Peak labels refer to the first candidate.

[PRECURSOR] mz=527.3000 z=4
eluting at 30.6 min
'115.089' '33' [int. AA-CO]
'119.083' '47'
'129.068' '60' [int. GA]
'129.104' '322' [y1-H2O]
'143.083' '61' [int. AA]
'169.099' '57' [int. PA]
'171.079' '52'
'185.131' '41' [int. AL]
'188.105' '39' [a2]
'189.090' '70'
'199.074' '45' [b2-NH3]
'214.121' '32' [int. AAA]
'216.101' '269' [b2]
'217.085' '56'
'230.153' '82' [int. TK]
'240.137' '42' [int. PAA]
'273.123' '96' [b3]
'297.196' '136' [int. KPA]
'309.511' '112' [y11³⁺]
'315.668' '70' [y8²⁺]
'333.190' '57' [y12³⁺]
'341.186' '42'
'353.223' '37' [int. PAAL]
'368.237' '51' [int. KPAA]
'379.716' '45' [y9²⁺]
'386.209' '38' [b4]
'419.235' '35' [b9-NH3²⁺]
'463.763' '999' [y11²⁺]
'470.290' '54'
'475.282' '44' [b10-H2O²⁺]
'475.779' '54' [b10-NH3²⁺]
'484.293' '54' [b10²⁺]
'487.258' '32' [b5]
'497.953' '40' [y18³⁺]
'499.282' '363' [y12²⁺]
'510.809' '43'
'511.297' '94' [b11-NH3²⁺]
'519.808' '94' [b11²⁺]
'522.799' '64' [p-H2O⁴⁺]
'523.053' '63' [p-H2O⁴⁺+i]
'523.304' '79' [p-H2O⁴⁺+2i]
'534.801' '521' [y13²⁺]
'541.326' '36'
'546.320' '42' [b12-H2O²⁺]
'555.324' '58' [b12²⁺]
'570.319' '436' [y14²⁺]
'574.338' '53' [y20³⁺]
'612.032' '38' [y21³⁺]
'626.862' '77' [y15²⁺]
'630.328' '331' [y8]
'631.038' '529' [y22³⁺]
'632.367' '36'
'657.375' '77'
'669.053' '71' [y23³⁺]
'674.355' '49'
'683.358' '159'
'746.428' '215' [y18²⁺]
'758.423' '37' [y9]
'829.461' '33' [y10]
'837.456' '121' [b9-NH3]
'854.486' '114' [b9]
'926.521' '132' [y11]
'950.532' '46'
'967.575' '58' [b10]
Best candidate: TNGLTKPAALAAAPAKPGGAGGSK (prob. 99%)
Formula: C91H156N28O29
Monoisotopic mass: 2105.1593 Da
Intensity explained: 90%
Bond coverage: 14 of 23
From protein: Cullin-4A (CUL4A, Q13619)
Location: 18-41
Taxon: Homo sapiens
Precursor neutral mass: 2105.171 Da

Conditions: This sample is of Homo sapiens origin. The proteins were cleaved with trypsin. Tandem mass spectra were obtained by HCD.